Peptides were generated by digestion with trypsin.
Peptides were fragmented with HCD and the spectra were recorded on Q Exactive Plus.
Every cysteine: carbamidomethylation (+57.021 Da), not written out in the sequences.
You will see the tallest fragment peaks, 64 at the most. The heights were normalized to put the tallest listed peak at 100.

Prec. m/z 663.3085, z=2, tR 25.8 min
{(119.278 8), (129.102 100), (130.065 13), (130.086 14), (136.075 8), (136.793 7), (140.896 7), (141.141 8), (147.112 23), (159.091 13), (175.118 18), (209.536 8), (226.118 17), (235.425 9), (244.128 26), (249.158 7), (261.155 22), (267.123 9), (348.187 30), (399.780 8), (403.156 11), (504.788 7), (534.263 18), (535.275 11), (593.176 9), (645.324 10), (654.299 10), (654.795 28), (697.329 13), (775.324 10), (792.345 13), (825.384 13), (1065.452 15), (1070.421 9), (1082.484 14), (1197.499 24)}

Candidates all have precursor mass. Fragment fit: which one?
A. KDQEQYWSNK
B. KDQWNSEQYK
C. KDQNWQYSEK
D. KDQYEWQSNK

KDQEQYWSNK (A). Compare the matched b and y ions: 11 for A, 5 for B, 5 for C and 7 for D.

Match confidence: 99%
Fragment matches: {"147.112": "y1", "261.155": "y2", "348.187": "y3", "534.263": "y4", "697.329": "y5", "825.384": "y6", "1082.484": "y8", "1197.499": "y9", "244.128": "b2", "792.345": "b6", "1065.452": "b8", "129.102": "y1-H2O", "130.086": "y1-NH3", "226.118": "b2-H2O", "775.324": "b6-NH3", "654.299": "precursor-H2O 2+", "654.795": "precursor-NH3 2+", "136.075": "imm Y", "159.091": "imm W"}